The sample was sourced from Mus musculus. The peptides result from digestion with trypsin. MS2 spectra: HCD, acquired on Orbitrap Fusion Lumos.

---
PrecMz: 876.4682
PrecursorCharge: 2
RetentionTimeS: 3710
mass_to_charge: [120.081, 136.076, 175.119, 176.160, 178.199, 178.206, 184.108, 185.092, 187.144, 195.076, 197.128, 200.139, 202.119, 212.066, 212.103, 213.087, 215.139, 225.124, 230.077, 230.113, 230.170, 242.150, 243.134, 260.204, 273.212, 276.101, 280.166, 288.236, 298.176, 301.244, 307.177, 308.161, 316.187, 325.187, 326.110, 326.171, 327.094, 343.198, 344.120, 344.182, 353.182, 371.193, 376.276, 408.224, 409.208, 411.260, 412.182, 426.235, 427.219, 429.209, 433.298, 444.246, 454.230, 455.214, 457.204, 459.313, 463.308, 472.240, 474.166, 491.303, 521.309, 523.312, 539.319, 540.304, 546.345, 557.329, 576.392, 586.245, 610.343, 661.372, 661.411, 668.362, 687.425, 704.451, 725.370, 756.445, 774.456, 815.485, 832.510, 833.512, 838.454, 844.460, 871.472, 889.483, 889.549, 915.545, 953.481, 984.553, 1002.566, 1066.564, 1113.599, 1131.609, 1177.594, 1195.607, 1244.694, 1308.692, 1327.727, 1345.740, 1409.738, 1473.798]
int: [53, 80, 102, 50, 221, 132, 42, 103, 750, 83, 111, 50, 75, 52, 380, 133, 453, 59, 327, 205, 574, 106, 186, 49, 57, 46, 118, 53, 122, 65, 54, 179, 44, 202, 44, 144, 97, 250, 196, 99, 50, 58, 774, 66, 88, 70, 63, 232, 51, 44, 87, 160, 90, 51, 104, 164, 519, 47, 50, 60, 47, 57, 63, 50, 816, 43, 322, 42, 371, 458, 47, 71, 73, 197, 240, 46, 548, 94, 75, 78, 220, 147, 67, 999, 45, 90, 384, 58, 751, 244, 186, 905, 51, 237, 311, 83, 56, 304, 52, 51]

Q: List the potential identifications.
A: TLQTLEIDLDSM(ox)K(tmt) (0.99)

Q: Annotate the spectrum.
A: 187.144 = a2 | 197.128 = b2-H2O | 215.139 = b2 | 230.170 = cleaved tag | 325.187 = b3-H2O | 326.171 = b3-NH3 | 343.198 = b3 | 344.182 = int. TLE | 376.276 = y1 | 426.235 = b4-H2O | 427.219 = b4-NH3 | 444.246 = b4 | 459.313 = y2-CH4SO | 472.240 = int. QTLE | 523.312 = y2 | 539.319 = b5-H2O | 540.304 = b5-NH3 | 546.345 = y3-CH4SO | 557.329 = b5 | 610.343 = y3 | 661.372 = y4-CH4SO | 668.362 = b6-H2O | 725.370 = y4 | 774.456 = y5-CH4SO | 838.454 = y5 | 889.483 = y6-CH4SO | 953.481 = y6 | 1002.566 = y7-CH4SO | 1066.564 = y7 | 1131.609 = y8-CH4SO | 1177.594 = y8-H2O | 1195.607 = y8 | 1244.694 = y9-CH4SO | 1308.692 = y9 | 1345.740 = y10-CH4SO | 1409.738 = y10 | 1473.798 = y11-CH4SO